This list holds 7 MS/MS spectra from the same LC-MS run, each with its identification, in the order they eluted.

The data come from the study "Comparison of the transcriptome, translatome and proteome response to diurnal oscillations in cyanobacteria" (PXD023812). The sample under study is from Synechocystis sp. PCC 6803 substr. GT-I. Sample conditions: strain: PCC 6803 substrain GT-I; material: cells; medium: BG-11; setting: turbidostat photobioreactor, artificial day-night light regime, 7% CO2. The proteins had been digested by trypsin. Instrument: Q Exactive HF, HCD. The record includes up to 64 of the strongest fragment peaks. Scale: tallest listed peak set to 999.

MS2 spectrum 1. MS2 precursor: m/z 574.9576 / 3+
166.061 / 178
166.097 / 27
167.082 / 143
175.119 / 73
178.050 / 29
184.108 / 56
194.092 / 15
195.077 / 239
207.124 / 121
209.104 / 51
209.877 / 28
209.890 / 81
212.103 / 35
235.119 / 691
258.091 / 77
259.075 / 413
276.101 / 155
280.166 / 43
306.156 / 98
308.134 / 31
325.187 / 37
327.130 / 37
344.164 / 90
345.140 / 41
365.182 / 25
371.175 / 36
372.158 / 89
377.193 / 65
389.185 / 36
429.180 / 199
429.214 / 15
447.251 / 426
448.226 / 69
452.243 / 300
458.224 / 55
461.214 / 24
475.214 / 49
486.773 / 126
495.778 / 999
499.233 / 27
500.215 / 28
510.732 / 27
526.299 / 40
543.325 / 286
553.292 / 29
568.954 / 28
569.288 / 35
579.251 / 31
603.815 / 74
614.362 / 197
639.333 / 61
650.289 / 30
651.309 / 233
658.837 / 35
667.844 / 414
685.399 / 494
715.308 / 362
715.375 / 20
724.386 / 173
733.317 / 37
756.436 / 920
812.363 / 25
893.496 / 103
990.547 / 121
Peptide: QM[+15.9949]IGATDPHAAAPGTIR
Confidence in the match: secure
Not ruled out: none found
Labelled peaks:
mz,ion
175.119,y_1
207.124,internal PH-CO
209.104,internal HA
212.103,b_2-CH4SO
235.119,internal PH
258.091,b_2-H2O
259.075,b_2-NH3
276.101,b_2
306.156,internal PHA
325.187,b_3-CH4SO
345.140,internal GATD
371.175,b_3-H2O
372.158,b_3-NH3
377.193,internal PHAA
389.185,b_3
429.180,b_4-NH3
447.251,y_9++
475.214,b_9-H2O++
486.773,y_10-H2O++
495.778,y_10++
499.233,b_5-H2O
500.215,b_5-NH3
510.732,b_10-H2O++
526.299,y_5-NH3
543.325,y_5
553.292,y_11++
568.954,p-H2O+++
569.288,p-NH3+++
603.815,y_12++
614.362,y_6
639.333,y_13++
658.837,y_14-H2O++
667.844,y_14++
685.399,y_7
715.308,b_7-H2O
715.375,y_15-H2O++
724.386,y_15++
733.317,b_7
756.436,y_8
812.363,b_8-H2O
893.496,y_9
990.547,y_10

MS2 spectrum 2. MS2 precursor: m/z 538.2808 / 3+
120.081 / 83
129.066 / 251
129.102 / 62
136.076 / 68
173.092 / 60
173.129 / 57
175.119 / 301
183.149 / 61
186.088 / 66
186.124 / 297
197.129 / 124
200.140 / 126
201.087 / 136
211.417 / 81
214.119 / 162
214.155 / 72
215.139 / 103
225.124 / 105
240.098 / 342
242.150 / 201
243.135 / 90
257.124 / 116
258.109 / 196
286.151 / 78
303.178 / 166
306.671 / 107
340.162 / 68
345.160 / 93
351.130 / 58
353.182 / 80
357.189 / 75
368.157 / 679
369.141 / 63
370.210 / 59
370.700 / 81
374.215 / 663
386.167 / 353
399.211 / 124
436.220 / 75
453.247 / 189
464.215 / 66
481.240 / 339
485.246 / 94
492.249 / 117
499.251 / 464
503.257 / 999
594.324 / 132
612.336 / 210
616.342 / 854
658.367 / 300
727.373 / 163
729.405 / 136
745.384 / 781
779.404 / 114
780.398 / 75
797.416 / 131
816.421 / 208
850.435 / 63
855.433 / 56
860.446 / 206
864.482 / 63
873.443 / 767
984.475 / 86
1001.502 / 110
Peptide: EQQILQGAELEAQR
Confidence in the match: secure
Not ruled out: none found
Labelled peaks:
mz,ion
129.066,internal GA
173.092,internal AE-CO
175.119,y_1
186.088,internal QG
201.087,internal AE
214.155,internal QI-CO
215.139,internal EL-CO
225.124,internal EL-H2O
240.098,b_2-H2O
242.150,internal QI
243.135,internal EL
257.124,internal QQ
258.109,b_2
286.151,y_2-NH3
303.178,y_2
357.189,y_3-NH3
368.157,b_3-H2O
369.141,b_3-NH3
370.210,internal QQI
374.215,y_3
386.167,b_3
481.240,b_4-H2O
485.246,y_4-H2O
492.249,y_9-H2O++
499.251,b_4
503.257,y_4
594.324,b_5-H2O
612.336,b_5
616.342,y_5
727.373,y_6-H2O
745.384,y_6
779.404,b_7-H2O
797.416,b_7
816.421,y_7
850.435,b_8-H2O
855.433,y_8-H2O
873.443,y_8
984.475,y_9-NH3
1001.502,y_9

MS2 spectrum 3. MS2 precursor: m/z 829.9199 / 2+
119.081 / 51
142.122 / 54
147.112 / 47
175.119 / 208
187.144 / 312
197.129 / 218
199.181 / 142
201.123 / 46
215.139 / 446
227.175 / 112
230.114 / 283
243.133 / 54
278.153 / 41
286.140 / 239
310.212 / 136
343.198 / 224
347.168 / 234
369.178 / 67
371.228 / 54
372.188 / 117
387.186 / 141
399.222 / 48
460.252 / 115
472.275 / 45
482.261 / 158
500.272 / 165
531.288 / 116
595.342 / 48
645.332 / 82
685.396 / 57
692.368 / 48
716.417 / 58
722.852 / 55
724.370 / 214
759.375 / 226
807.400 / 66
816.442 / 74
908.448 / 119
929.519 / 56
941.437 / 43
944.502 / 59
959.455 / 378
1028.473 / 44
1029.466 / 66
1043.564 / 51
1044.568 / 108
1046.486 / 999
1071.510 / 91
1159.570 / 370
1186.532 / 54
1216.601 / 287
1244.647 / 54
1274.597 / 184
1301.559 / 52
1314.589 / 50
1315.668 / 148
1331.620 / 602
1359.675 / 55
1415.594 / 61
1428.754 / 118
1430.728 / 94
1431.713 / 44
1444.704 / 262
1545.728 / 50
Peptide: ITLGDLSEANNALGDR
Confidence in the match: secure
Not ruled out: none found
Labelled peaks:
mz,ion
175.119,y_1
187.144,a_2
197.129,b_2-H2O
201.123,internal LS
215.139,b_2
286.140,internal LGD
310.212,b_3-H2O
347.168,y_3
387.186,internal TLGD
399.222,internal LGDL
460.252,y_4
472.275,a_5
482.261,b_5-H2O
500.272,b_5
531.288,y_5
595.342,b_6-H2O
645.332,y_6
722.852,y_14++
759.375,y_7
941.437,y_9-H2O
959.455,y_9
1028.473,y_10-H2O
1029.466,y_10-NH3
1046.486,y_10
1159.570,y_11
1274.597,y_12
1314.589,y_13-NH3
1331.620,y_13
1444.704,y_14
Likely also present: TQLVGDDLMVTNPVR (2+, m/z 829.43): b_2 230.114, b_3 343.198, y_6 685.396, y_7 816.442, y_8 929.519, y_11 1216.601, y_12 1315.668, y_13 1428.754

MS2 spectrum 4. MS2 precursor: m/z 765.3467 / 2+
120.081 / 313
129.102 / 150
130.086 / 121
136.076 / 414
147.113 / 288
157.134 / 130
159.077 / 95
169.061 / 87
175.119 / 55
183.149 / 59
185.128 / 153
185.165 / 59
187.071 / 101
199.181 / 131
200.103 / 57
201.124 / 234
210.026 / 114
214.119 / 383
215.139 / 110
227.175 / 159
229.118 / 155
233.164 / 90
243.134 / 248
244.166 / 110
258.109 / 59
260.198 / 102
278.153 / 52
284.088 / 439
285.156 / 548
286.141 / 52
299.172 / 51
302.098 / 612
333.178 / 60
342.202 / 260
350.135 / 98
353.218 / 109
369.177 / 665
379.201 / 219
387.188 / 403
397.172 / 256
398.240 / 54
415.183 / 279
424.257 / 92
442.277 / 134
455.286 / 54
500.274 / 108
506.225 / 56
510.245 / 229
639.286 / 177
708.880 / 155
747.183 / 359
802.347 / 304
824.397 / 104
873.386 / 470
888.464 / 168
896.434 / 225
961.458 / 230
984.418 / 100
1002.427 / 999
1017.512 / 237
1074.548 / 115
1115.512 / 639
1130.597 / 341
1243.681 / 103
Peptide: EGDIIEAYEMTMK
Confidence in the match: secure
Not ruled out: none found
Labelled peaks:
mz,ion
129.102,y_1-H2O
130.086,y_1-NH3
136.076,Y immonium
147.113,y_1
159.077,a_2
169.061,b_2-H2O
187.071,b_2
199.181,internal II-CO
201.124,internal DI-CO
215.139,internal IE-CO
227.175,internal II
229.118,internal DI
243.134,internal IE
278.153,y_2
284.088,b_3-H2O
286.141,internal GDI
302.098,b_3
342.202,internal DII
379.201,y_3
387.188,a_4
397.172,b_4-H2O
415.183,b_4
510.245,y_4
639.286,y_5
802.347,y_6
873.386,y_7
984.418,y_8-H2O
1002.427,y_8
1115.512,y_9
Likely also present: VNAIIEEELEQIK (2+, m/z 764.42): b_2 214.119, y_2 260.198, b_3 285.156, b_4 398.240, y_7 888.464, y_8 1017.512, y_9 1130.597, y_10 1243.681

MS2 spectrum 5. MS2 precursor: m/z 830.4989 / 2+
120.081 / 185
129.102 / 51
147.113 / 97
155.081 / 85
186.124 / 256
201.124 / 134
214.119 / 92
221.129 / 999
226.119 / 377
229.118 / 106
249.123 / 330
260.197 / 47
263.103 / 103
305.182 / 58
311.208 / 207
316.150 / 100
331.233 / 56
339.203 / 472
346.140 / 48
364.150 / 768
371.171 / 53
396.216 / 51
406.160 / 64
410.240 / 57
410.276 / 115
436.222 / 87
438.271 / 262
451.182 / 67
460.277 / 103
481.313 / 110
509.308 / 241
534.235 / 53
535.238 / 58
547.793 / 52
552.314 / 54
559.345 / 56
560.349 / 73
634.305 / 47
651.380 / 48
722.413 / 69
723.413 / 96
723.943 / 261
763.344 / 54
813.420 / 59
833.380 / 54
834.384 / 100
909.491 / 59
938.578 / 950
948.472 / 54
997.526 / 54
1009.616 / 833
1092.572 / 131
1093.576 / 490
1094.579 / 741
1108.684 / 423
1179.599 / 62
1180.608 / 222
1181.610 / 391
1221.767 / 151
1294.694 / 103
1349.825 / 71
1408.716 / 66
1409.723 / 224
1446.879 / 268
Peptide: NVPGALVAPLQLLAQR
Confidence in the match: probable
Not ruled out: none found
Labelled peaks:
mz,ion
186.124,a_2
214.119,b_2
226.119,internal PGA
339.203,internal PLQ
410.240,internal APLQ
438.271,internal PGALV
509.308,internal PGALVA
552.314,b_6
651.380,b_7
722.413,b_8
723.943,y_14++
938.578,y_8
1009.616,y_9
1108.684,y_10
1221.767,y_11
1349.825,y_13
1446.879,y_14

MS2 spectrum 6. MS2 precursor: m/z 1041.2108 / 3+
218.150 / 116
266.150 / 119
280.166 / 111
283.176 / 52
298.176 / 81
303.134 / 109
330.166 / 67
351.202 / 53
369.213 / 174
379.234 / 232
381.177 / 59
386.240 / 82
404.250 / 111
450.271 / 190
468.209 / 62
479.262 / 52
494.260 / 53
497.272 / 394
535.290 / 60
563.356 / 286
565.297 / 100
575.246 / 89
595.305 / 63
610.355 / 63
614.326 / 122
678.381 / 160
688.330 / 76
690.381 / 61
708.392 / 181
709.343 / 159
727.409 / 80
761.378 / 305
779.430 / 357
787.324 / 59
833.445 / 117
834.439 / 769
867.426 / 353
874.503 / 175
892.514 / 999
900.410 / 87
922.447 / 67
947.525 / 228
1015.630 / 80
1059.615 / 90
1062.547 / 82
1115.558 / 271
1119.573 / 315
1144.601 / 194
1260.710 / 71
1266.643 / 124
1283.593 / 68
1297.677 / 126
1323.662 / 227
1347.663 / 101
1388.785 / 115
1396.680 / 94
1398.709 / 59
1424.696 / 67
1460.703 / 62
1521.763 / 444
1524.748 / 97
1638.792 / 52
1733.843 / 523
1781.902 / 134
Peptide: TIDPPAIAIPSLAQPDPTGFGDIPTTMSVAK
Confidence in the match: secure
Not ruled out: none found
Labelled peaks:
mz,ion
218.150,y_2
266.150,internal PPA
280.166,internal IPS-H2O
298.176,internal IPS
330.166,b_3
369.213,internal AIPS
379.234,internal PPAI
381.177,internal DPPA
386.240,y_4-H2O
404.250,y_4
450.271,internal PPAIA
468.209,internal PDPTG
497.272,internal PSLAQ
535.290,y_5
563.356,internal PPAIAI
575.246,internal PTGFGD
595.305,b_6
690.381,b_7-H2O
708.392,b_7
761.378,y_15++
779.430,b_8
834.439,y_8
867.426,y_17++
874.503,b_9-H2O
892.514,b_9
922.447,y_18-H2O++
947.525,y_9
1062.547,y_10
1115.558,y_22++
1119.573,y_11
1260.710,b_13
1266.643,y_12
1323.662,y_13
1388.785,b_14
1521.763,y_15
1733.843,y_17

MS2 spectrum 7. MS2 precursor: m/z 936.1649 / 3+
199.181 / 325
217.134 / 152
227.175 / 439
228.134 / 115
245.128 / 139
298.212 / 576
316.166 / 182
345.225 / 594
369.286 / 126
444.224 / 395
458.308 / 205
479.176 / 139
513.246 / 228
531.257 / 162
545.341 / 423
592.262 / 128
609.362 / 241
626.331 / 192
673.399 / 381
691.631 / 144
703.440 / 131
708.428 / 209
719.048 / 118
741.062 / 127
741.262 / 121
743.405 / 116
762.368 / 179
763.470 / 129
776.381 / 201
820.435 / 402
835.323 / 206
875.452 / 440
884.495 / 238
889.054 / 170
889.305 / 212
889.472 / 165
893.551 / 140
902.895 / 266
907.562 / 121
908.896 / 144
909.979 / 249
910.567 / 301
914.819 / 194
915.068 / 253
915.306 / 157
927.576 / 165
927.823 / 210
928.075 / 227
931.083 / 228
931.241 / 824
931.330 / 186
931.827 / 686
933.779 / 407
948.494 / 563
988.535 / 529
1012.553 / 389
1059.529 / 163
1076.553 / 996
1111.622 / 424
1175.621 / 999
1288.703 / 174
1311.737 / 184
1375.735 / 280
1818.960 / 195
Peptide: LLAVSDEFLPFAQSIVQQM[+15.9949]QSLGLR
Confidence in the match: secure
Not ruled out: none found
Labelled peaks:
mz,ion
199.181,a_2
217.134,internal PF-CO
227.175,b_2
228.134,internal VQ
245.128,internal PF
298.212,b_3
316.166,internal PFA
345.225,y_3
444.224,internal PFAQ
458.308,y_4
479.176,internal SDEF
531.257,internal PFAQS
545.341,y_5
673.399,y_6
820.435,y_7
875.452,b_8
884.495,y_8-CH4SO
909.979,y_16++
948.494,y_8
988.535,b_9
1012.553,y_9-CH4SO
1059.529,y_9-NH3
1076.553,y_9
1111.622,y_10-CH4SO
1175.621,y_10
1288.703,y_11
1311.737,y_12-CH4SO
1375.735,y_12
1818.960,y_16